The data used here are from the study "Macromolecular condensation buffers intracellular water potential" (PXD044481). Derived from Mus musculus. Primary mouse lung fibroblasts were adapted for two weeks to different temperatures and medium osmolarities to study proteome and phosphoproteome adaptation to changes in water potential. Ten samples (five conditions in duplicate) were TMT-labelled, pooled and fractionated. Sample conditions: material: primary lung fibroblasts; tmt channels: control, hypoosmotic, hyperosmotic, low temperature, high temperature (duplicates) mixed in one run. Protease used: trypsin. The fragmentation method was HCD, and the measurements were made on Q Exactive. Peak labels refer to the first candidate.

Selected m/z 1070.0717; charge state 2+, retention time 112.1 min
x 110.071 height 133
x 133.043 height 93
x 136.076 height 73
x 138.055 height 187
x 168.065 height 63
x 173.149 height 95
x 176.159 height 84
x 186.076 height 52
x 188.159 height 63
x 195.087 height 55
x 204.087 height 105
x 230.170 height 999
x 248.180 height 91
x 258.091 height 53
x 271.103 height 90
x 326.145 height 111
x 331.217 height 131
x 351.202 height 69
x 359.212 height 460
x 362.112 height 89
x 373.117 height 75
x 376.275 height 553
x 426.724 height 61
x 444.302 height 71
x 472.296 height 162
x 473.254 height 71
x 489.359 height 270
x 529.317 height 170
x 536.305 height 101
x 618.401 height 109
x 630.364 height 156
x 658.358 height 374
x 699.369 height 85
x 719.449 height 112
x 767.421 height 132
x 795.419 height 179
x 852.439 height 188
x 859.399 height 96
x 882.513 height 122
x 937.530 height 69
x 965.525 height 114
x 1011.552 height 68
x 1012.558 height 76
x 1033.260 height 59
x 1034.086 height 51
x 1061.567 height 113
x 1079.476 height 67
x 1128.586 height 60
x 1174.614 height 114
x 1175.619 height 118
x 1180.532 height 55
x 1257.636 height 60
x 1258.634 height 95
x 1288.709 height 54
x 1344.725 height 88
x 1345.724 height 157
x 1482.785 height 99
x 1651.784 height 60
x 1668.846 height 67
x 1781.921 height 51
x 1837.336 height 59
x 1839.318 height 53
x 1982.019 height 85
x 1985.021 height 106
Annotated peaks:
mz,ion
110.071,imm(H)
136.076,imm(Y)
195.087,int. HG
230.170,whole tag
331.217,a1+
359.212,b1+
376.275,y1+
444.302,a2+
472.296,b2+
489.359,y2+
529.317,b3+
618.401,y3+
630.364,a4+
658.358,b4+
719.449,y4+
767.421,a5+
795.419,b5+
852.439,b6+
882.513,y5+
937.530,a7+
965.525,b7+
1011.552,y6+
1012.558,y6+ M+1
1061.567,prec-NH3++
1128.586,b8+
1174.614,y7+
1175.619,y7+ M+1
1257.636,b9+
1344.725,y9+
What it could be: {"[TMT6plex]-ELGEHGLYEYTELK[TMT6plex]": 0.99}
Calculated monoisotopic mass: 2138.1301 Da | Precursor mass error: -0.6 ppm | Precursor neutral mass: 2138.129 Da